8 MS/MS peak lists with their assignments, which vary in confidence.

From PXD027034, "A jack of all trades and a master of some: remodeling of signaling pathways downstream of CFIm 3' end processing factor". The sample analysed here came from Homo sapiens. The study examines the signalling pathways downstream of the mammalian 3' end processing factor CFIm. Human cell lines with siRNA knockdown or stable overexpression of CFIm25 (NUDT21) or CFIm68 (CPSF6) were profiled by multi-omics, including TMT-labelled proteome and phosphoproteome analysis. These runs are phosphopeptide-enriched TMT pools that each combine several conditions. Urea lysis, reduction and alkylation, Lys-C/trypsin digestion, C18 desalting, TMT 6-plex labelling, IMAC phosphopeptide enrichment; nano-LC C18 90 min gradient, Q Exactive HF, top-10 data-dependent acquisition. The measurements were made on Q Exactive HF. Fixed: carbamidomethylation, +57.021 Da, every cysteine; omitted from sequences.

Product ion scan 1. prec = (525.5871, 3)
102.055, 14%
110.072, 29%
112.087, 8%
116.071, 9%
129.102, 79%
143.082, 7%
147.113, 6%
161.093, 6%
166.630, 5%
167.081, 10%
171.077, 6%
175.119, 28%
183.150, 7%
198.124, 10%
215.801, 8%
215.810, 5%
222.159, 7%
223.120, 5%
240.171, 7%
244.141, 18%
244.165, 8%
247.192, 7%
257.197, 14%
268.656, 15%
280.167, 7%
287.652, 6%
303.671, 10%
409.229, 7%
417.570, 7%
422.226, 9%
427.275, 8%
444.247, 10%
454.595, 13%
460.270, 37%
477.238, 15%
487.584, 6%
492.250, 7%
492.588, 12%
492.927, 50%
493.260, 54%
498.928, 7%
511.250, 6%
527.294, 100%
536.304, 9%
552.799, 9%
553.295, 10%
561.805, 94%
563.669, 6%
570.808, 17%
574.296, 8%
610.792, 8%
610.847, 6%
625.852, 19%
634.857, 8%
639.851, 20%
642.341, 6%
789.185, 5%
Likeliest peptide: no confident match
Precursor neutral mass: 1573.739 Da

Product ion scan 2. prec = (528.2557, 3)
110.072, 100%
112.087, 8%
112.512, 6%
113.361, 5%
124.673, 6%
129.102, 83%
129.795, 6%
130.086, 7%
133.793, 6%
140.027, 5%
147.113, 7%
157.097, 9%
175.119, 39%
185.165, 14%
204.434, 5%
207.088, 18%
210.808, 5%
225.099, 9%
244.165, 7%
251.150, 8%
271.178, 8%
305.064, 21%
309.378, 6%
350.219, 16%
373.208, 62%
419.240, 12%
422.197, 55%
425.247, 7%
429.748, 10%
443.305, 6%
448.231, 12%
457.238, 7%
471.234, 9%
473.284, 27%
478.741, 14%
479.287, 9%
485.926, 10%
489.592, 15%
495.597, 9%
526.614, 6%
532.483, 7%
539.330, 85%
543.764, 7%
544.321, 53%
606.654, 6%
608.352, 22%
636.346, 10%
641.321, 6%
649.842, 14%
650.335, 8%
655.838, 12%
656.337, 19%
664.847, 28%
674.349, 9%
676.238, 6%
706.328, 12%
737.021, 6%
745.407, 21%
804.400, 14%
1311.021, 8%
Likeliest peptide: no reliable match
Precursor neutral mass: 1581.745 Da

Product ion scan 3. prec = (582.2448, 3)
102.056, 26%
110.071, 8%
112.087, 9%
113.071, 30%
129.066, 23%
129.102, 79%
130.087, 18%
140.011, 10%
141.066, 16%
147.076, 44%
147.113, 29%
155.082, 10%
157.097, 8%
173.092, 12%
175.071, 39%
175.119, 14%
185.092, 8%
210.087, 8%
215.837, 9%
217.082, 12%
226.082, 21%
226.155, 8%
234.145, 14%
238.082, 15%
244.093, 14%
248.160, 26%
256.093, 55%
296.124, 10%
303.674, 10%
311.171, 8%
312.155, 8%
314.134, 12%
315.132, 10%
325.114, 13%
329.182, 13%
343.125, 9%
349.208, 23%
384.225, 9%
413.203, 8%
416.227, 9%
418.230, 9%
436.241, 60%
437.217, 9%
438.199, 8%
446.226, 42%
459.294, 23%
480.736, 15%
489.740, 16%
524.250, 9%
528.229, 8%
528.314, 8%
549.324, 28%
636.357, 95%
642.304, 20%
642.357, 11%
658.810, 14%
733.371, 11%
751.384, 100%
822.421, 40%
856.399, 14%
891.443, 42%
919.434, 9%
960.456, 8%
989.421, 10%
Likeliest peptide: unassigned
Precursor neutral mass: 1743.713 Da

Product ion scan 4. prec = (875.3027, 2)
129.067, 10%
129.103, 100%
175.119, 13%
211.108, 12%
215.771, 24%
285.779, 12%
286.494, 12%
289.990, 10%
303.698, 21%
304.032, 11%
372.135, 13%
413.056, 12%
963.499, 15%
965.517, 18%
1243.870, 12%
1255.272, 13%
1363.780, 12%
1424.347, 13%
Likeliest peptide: unassigned
Precursor neutral mass: 1748.591 Da

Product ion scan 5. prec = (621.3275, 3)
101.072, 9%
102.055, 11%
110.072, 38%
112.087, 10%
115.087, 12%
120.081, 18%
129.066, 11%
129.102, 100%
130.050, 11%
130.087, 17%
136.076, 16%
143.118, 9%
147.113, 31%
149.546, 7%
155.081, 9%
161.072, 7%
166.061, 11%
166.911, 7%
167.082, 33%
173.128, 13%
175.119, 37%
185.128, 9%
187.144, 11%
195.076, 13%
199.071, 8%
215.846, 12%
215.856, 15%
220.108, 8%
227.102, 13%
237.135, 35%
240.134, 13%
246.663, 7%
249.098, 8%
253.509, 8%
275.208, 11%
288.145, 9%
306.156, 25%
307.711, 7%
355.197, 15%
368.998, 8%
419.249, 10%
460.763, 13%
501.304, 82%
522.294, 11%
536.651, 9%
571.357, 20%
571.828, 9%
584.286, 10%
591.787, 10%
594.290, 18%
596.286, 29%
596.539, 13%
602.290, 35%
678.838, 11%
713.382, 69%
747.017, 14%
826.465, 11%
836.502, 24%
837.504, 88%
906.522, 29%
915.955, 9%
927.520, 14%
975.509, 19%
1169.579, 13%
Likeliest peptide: no peptide assigned
Precursor neutral mass: 1860.961 Da

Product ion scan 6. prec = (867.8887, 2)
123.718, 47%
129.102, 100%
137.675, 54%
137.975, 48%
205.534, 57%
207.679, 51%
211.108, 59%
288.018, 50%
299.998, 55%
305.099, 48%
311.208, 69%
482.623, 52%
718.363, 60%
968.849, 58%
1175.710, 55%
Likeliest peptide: none found
Precursor neutral mass: 1733.763 Da

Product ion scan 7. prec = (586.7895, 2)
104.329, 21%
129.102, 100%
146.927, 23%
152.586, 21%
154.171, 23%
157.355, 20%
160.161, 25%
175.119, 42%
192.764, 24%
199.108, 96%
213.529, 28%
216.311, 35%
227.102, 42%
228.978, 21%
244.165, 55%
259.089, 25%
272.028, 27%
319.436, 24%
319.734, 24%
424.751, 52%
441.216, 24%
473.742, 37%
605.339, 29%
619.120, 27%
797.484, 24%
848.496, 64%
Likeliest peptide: unidentified
Precursor neutral mass: 1171.564 Da

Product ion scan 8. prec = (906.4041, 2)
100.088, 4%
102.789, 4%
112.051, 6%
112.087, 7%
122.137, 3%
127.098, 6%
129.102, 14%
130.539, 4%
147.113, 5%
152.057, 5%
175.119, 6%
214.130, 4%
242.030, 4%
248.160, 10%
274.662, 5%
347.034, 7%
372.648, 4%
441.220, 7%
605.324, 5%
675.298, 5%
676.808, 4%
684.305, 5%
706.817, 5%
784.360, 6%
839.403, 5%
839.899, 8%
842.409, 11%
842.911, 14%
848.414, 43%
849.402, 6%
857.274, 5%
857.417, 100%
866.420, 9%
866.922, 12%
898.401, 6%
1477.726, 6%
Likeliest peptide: unidentified
Precursor neutral mass: 1810.794 Da